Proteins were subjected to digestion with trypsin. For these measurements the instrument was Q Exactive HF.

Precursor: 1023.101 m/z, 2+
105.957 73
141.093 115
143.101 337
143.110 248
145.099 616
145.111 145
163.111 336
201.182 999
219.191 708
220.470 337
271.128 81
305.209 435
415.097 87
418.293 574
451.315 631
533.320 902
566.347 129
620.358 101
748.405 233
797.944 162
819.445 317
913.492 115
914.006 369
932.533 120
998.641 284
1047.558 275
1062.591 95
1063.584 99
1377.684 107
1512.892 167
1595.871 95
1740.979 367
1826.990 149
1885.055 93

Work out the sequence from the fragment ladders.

The neutral mass calculated from the precursor m/z 1023.101 and charge 2+ is 2044.187 Da.

y series | from C-terminus | start H2O + H+ (19.018):
y1 451.315: +432.297 = K(+304.21)
y2 566.347: +115.032 = D
y3 998.641: +432.294 = K(+304.21)
y 1512.892: +514.251 = an open gap
The last y ion falls 532.30 short of MH+, which corresponds to a mass that would fit D + L/I, or E + V, or M + P, or N + N, after taking off the terminal +304.21

b ions in order from the N-terminus, measured from a proton (1.007):
b1 418.293: +417.286 = L/I with the terminal +304.21
b2 533.320: +115.027 = D
b3 620.358: +87.038 = S
b4 748.405: +128.047 = Q
b5 819.445: +71.040 = A
b6 932.533: +113.088 = L/I
b7 1047.558: +115.025 = D
Spacing between the final b ion and MH+ minus water: 979.63 = an open gap

Match: (+304.21)-LDSQAIDK(+304.21)DK(+304.21), calculated mass 2044.193 Da. Telling L from I takes more than these masses.

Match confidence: very high
Fragment annotation: b2 at 533.320 | y1 at 451.315 | b1 at 418.293 | cleaved tag at 305.209 | b5 at 819.445 | y3 at 998.641 | b7 at 1047.558 | b4 at 748.405 | y8 at 1512.892 | b9++ at 797.944 | y2 at 566.347 | b6 at 932.533 | b3 at 620.358